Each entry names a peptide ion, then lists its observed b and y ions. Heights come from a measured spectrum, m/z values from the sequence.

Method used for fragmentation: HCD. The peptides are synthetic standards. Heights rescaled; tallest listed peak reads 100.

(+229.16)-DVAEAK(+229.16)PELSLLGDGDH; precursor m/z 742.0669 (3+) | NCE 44
156.077 100 y1
271.104 13 y2
328.125 17 y3
345.197 36 b1
443.152 5 y4
444.266 16 b2
500.174 11 y5
515.303 14 b3
536.824 25 b6 2+
585.350 2 b7 2+
613.258 4 y6
644.345 21 b4
649.871 22 b8 2+
706.414 8 b9 2+
715.382 12 b5
749.930 11 b10 2+
806.472 2 b11 2+
813.374 1 y8
1072.640 1 b6

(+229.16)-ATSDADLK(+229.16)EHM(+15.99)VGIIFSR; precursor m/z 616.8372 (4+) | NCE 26
175.119 8 y1
409.219 4 y3
469.760 12 y8 2+
509.612 54 b10 3+
522.303 12 y4
538.289 15 y9 2+
558.624 100 b11 3+
591.647 69 b12 3+
597.333 12 y13 3+
604.314 31 b4
610.654 38 b13 3+
621.012 38 y14 3+
630.864 15 b8 2+
635.388 8 y5
648.348 31 b14 3+
686.043 8 b15 3+
692.409 42 y6
695.385 42 b9 2+
763.914 27 b10 2+
764.077 8 b17 3+
790.378 31 b6
791.477 31 y7
938.513 8 y8

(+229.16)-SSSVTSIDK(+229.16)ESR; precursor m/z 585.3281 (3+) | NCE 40
175.119 52 y1
262.151 100 y2
317.202 17 b1
374.729 100 y4 2+
391.194 5 y3
404.234 12 b2
432.243 6 y5 2+
488.785 3 y6 2+
491.266 47 b3
532.301 6 y7 2+
582.825 8 y8 2+
590.335 44 b4
632.359 3 y9 2+
675.875 7 y10 2+
682.395 13 b9 2+
691.382 19 b5
719.391 15 y11 2+
746.917 34 b10 2+
748.451 11 y4
778.414 22 b6
790.433 31 b11 2+
863.478 8 y5
891.498 4 b7
976.562 2 y6
1006.525 29 b8
1063.594 6 y7
1164.642 10 y8

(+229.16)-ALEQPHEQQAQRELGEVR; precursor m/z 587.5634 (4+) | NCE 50
175.119 62 y1
274.187 58 y2
301.207 81 b1
403.230 2 y3
414.291 88 b2
453.256 5 b6 2+
460.251 14 y4
517.777 6 b7 2+
529.291 1 y9 2+
543.334 100 b3
573.336 15 y5
581.806 4 b8 2+
593.320 2 y10 2+
645.836 2 b9 2+
657.350 4 y11 2+
671.393 49 b4
681.354 2 b10 2+
702.378 11 y6
721.871 5 y12 2+
790.400 2 y13 2+

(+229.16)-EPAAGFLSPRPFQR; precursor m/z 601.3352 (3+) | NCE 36
175.119 33 y1
274.153 1 y4 2+
303.178 2 y2
359.213 49 b1
400.730 8 y6 2+
456.266 4 b2
500.788 3 y8 2+
527.303 14 b3
547.299 25 y4
574.322 2 y9 2+
598.340 10 b4
602.833 4 y10 2+
628.353 6 b10 2+
638.352 4 y11 2+
655.361 56 b5
673.870 4 y12 2+
722.396 100 y13 2+
750.414 4 b12 2+
800.453 15 y6
802.430 47 b6
814.443 21 b13 2+
887.485 4 y7
915.514 8 b7
1000.569 1 y8
1002.546 6 b8
1204.659 2 y10
1275.696 1 y11

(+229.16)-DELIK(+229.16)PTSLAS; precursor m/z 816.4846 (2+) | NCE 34
106.050 2 y1
345.197 71 b1
474.240 45 b2
529.337 100 b5 2+
575.304 14 y6
577.863 8 b6 2+
587.324 56 b3
628.387 36 b7 2+
671.903 90 b8 2+
700.408 39 b4
728.445 78 b9 2+
763.963 64 b10 2+
932.561 22 y7
1045.646 10 y8
1057.666 16 b5
1158.729 6 y9
1287.772 6 y10

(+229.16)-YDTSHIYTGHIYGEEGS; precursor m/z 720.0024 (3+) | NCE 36
106.050 23 y1
163.071 18 y2
292.114 5 y3
393.234 5 b1
417.203 100 b5 2+
473.745 38 b6 2+
508.260 25 b2
555.277 17 b7 2+
605.801 11 b8 2+
609.308 14 b3
634.311 35 b9 2+
641.241 3 y6
696.340 69 b4
702.841 63 b10 2+
759.383 11 b11 2+
833.399 28 b5
840.915 3 b12 2+
869.425 3 b13 2+
933.947 4 b14 2+
946.483 14 b6
998.468 1 b15 2+
1049.453 1 y10
1109.547 6 b7
1210.594 2 b8
1212.517 3 y11
1267.616 7 b9

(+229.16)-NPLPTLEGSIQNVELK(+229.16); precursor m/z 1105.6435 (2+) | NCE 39
344.213 100 b1
376.276 37 y1
441.266 47 b2
489.360 28 y2
554.350 57 b3
618.402 22 y3
717.471 10 y4
752.450 7 b5
828.972 1 y13 2+
831.514 12 y5
865.534 4 b6
959.572 10 y6
994.577 5 b7
1051.599 2 b8
1072.656 4 y7
1138.631 4 b9
1159.688 3 y8
1216.710 10 y9
1251.715 2 b10
1345.752 5 y10
1379.773 1 b11
1458.837 3 y11
1493.816 2 b12
1559.884 1 y12
1656.937 9 y13
1867.074 1 y15

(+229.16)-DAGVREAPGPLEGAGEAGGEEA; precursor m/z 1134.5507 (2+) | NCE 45
219.098 6 y2
345.197 100 b1
416.234 29 b2
473.256 57 b3
572.324 40 b4
646.862 21 b11 2+
711.383 77 b12 2+
728.425 15 b5
739.894 38 b13 2+
775.412 17 b14 2+
803.923 23 b15 2+
857.468 16 b6
868.444 17 b16 2+
903.963 4 b17 2+
928.505 8 b7
932.474 3 b18 2+
960.984 2 b19 2+
1082.579 10 b9
1292.716 4 b11
1421.759 6 b12
1478.780 3 b13

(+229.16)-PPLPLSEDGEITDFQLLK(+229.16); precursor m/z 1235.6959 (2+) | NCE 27
376.276 100 y1
537.360 100 b3
877.571 100 y5
1078.598 100 b8

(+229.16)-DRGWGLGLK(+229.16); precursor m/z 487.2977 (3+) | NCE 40
251.153 18 b2 2+
279.664 4 b3 2+
345.197 16 b1
372.703 3 b4 2+
376.276 100 y1
401.214 11 b5 2+
457.756 7 b6 2+
486.267 15 b7 2+
489.360 24 y2
501.298 5 b2
542.809 7 b8 2+
546.381 83 y3
558.348 11 y8 2+
659.465 14 y4
716.487 20 y5
744.399 4 b4
801.421 10 b5
902.566 4 y6
914.505 3 b6
959.588 11 y7
971.526 11 b7
1084.610 5 b8

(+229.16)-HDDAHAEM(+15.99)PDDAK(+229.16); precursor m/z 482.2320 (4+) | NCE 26
224.160 3 y2 2+
335.824 13 b7 3+
376.276 62 y1
384.836 32 b8 3+
387.713 19 y5 2+
403.193 7 b5 2+
438.712 6 b6 2+
447.313 41 y2
455.529 5 b10 3+
461.231 6 y6 2+
482.256 35 b2
503.233 32 b7 2+
562.340 53 y3
576.751 100 b8 2+
597.283 8 b3
668.320 3 b4
677.367 7 y4
682.791 6 b10 2+
740.304 16 b11 2+
774.419 5 y5
805.379 3 b5

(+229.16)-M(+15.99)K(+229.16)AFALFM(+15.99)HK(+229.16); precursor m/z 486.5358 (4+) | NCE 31
257.171 69 y2 2+
330.689 19 y3 2+
331.191 6 y6 3+
367.735 3 b2 2+
376.276 79 y1
403.254 6 b3 2+
404.223 9 y4 2+
460.765 1 y5 2+
476.788 13 b4 2+
512.307 58 b5 2+
513.335 93 y2
522.979 4 y9 3+
568.849 100 b6 2+
605.336 1 y8 2+
642.383 63 b7 2+
660.370 9 y3
715.901 14 b8 2+
807.438 2 y4

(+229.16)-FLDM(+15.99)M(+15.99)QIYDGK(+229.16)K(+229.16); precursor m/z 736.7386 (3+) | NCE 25
376.276 5 y1
377.239 6 b1
395.781 100 y3 2+
453.295 5 y4 2+
490.323 4 b2
534.826 6 y5 2+
591.368 3 y6 2+
605.350 22 b3
655.398 2 y7 2+
728.915 1 y8 2+
752.385 2 b4
790.555 5 y3
802.433 20 y9 2+
859.947 4 y10 2+
905.582 4 y4
916.489 5 y11 2+
916.970 6 b11 2+
1068.645 7 y5
1140.563 2 b7
1181.729 1 y6
1303.626 1 b8
1418.653 13 b9